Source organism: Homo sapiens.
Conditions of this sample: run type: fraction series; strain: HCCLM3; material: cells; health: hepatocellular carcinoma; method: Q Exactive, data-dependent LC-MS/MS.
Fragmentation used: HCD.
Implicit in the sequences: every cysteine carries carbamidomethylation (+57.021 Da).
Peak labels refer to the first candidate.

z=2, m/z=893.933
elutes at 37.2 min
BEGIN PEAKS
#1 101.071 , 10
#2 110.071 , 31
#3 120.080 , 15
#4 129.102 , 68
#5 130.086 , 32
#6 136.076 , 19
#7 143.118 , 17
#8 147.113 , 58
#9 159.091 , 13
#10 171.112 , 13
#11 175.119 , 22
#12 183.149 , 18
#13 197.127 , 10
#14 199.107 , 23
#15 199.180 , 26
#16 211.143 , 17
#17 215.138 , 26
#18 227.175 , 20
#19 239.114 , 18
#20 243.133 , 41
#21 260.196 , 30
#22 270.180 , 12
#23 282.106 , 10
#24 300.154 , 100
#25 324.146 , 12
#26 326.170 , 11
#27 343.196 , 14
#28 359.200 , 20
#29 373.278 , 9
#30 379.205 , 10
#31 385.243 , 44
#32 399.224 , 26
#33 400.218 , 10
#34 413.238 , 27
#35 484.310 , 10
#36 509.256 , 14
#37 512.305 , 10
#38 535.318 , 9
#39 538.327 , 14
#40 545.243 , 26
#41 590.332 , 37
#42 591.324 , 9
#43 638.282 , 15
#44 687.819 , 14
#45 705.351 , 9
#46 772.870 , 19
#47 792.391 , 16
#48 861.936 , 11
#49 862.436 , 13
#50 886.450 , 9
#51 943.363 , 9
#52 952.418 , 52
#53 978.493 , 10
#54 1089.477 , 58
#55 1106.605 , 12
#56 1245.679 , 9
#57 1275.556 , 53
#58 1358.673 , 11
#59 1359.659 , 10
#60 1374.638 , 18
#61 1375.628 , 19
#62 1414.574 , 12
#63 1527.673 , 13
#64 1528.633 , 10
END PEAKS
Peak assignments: y1 = 147.113; y2 = 260.196; y3 = 373.278; y5 = 590.332; y6 = 705.351; y7 = 792.391; y8 = 952.418; y9 = 1089.477; y9++ = 545.243; y10 = 1275.556; y10++ = 638.282; y11 = 1374.638; y11++ = 687.819; y13++ = 772.870; b2 = 243.133; b3 = 300.154; b4 = 413.238; b5 = 512.305; b12 = 1414.574; b13 = 1527.673; y1-H2O = 129.102; y1-NH3 = 130.086; a2 = 215.138; a4 = 385.243; a5 = 484.310; GI-CO internal = 143.118; GI internal = 171.112; LI-CO internal = 199.180; LI internal = 227.175; GIV internal = 270.180; WH internal = 324.146; EGIV internal = 399.224; immonium H = 110.071; immonium W = 159.091
What it could be:
  IEGIVWHCSDGCLIK - 99%
Mods: only the fixed ones
Monoisotopic mass: 1785.8542 Da
Share of listed intensity explained: 71%
Backbone bonds with an ion: 12 of 14
Species: Homo sapiens
Stretches of unproven order: I1-E2, G11-C12